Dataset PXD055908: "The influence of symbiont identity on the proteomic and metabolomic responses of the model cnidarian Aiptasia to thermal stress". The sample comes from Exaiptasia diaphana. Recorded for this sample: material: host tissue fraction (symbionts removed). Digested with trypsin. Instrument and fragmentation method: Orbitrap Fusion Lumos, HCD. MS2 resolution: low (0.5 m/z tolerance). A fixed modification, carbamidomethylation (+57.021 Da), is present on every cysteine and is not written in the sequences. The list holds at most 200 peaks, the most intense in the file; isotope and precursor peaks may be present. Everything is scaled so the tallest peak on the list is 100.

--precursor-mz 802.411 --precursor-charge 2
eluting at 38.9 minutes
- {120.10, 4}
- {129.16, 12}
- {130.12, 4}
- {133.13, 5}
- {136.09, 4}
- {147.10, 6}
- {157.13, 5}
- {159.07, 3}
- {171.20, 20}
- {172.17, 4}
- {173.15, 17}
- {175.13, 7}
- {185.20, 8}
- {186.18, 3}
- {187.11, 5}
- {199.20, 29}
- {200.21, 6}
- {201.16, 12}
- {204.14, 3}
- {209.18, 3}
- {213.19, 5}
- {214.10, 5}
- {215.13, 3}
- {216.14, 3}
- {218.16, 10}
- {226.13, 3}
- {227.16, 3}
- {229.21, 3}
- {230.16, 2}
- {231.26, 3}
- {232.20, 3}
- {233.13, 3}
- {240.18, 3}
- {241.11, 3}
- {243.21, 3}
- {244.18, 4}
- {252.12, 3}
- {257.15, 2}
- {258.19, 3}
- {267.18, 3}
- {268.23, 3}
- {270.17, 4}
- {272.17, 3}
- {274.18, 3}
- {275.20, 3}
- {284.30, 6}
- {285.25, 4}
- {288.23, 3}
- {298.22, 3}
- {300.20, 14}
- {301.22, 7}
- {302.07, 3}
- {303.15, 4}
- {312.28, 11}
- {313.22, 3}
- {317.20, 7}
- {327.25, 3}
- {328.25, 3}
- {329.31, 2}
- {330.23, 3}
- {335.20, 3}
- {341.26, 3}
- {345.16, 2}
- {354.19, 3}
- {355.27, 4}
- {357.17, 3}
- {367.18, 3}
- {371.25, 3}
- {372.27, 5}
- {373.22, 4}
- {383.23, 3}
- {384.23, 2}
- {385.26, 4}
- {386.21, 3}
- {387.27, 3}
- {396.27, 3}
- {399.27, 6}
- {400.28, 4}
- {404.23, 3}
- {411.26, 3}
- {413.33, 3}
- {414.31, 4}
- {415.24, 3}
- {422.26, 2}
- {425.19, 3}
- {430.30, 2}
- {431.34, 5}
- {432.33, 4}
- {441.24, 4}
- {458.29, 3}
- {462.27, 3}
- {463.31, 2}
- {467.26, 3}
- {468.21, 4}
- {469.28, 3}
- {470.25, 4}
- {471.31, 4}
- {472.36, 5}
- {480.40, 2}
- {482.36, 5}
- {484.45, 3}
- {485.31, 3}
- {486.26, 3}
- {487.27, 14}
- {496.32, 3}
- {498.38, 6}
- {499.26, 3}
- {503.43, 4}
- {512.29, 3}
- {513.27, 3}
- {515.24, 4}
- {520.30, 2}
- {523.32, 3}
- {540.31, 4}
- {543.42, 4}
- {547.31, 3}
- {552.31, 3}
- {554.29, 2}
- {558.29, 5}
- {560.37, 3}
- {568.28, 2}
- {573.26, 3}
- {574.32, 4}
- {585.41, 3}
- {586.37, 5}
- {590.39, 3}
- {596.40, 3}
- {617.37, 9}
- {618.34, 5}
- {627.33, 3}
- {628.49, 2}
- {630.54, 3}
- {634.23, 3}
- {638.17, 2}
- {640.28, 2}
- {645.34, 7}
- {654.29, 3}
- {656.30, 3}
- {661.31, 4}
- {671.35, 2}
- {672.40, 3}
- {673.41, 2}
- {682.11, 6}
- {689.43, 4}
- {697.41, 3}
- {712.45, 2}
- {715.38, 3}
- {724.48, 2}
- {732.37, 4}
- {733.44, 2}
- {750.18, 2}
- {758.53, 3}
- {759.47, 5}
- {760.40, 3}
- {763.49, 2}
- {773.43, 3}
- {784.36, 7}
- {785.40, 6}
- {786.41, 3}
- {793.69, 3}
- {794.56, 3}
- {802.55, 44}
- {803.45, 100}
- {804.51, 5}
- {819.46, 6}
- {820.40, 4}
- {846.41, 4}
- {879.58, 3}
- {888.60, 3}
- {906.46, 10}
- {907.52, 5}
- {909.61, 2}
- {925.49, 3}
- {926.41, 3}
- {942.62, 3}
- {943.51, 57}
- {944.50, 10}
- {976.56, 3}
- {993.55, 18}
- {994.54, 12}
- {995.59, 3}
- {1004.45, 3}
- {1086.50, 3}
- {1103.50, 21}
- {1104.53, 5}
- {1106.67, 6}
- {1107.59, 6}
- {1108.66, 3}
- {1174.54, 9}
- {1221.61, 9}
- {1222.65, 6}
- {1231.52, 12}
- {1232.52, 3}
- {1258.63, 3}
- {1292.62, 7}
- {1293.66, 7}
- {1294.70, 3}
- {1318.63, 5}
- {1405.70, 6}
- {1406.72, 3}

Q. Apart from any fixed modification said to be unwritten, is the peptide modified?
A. No, there is none to report.

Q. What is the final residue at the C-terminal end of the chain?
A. Lysine, i.e. K.

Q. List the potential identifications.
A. VVIADLSSSDGENVAK (confidence 99%)

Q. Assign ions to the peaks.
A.
* 129.16 = y1-H2O
* 147.10 = y1
* 171.20 = a2
* 199.20 = b2
* 201.16 = y2-NH3
* 218.16 = y2
* 284.30 = a3
* 300.20 = y3-NH3
* 312.28 = b3
* 317.20 = y3
* 355.27 = a4
* 383.23 = b4
* 413.33 = y4-H2O
* 414.31 = y4-NH3
* 431.34 = y4
* 480.40 = b5-H2O
* 498.38 = b5
* 499.26 = b5 iso1
* 560.37 = y5
* 617.37 = y6
* 715.38 = y7-NH3
* 732.37 = y7
* 733.44 = y7 iso1
* 819.46 = y8
* 820.40 = y8 iso1
* 906.46 = y9
* 907.52 = y9 iso1
* 993.55 = y10
* 994.54 = y10 iso1
* 1106.67 = y11
* 1221.61 = y12
* 1222.65 = y12 iso1
* 1292.62 = y13
* 1293.66 = y13 iso1
* 1405.70 = y14
* 1406.72 = y14 iso1